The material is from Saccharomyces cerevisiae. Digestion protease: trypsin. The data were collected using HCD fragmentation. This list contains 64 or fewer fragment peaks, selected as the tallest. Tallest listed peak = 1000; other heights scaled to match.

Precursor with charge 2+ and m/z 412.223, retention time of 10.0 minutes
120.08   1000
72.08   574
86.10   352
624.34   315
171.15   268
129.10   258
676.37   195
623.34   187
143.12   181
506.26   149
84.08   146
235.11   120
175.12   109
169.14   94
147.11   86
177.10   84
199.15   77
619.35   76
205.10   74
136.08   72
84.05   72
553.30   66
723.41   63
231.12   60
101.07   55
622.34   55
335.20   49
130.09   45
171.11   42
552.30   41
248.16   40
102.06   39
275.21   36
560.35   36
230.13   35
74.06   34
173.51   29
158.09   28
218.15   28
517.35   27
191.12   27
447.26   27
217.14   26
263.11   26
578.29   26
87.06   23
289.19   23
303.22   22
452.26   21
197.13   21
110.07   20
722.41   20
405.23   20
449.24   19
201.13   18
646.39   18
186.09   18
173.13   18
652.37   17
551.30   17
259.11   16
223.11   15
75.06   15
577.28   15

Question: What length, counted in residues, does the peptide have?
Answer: Residues: 8.

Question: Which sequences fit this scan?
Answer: FGLGNSTK (near certain, 99%)

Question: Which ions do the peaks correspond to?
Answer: 147.11 y1, 248.16 y2, 335.20 y3, 449.24 y4, 506.26 y5, 619.35 y6, 676.37 y7, 205.10 b2, 129.10 y1-H2O, 130.09 y1-NH3, 177.10 a2, 259.11 internal GNS, 74.06 imm(T), 84.08 imm(K-NH3), 86.10 imm(L/I), 87.06 imm(N), 120.08 imm(F)

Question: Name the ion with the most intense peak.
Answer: m/z 120.08: imm(F), the immonium ion of phenylalanine.

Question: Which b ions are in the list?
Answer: b2.